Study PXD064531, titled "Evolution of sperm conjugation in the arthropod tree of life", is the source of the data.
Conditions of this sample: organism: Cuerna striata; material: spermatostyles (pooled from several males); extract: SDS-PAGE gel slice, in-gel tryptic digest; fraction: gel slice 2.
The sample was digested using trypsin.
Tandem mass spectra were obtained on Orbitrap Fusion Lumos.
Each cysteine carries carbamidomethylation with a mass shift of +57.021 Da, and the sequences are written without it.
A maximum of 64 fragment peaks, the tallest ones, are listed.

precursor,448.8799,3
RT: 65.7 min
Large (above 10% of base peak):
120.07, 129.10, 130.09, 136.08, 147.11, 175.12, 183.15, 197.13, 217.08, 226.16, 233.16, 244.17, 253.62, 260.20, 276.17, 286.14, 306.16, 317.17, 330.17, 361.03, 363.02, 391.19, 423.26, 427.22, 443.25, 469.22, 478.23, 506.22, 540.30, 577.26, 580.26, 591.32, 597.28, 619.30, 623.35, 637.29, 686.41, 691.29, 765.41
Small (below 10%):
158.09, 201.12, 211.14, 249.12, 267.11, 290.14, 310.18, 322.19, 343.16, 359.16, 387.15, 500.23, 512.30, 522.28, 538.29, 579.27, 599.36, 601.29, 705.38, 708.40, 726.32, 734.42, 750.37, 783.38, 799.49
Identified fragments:
- y(1) +R, 175.12
- y(2) +M, 306.16
- y(3) +Y, 469.22
- y(4) +Q, 597.28
- y(5) +E, 726.32
- b(2) +FK, 276.17
- b(4) +DD, 506.22
- b(4)^2+, 253.62
- b(5) +L, 619.30
- y(1)-NH3, 158.09
- y(4)-H2O, 579.27
- y(4)-NH3, 580.26
- a(4), 478.23
- a(5), 591.32
- internal KDD, 359.16
- immonium Y, 136.08
Candidate: FKDDLEQYMR, probability 99%
Mods: none
Calculated mass: 1343.6180 Da
Precursor mass error: -0.1 ppm
Intensity explained: 35%
Backbone bonds with an ion: 7 of 9
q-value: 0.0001
From protein: Dynein heavy chain linker domain-containing protein (g.36593, A0A1B6EJZ7)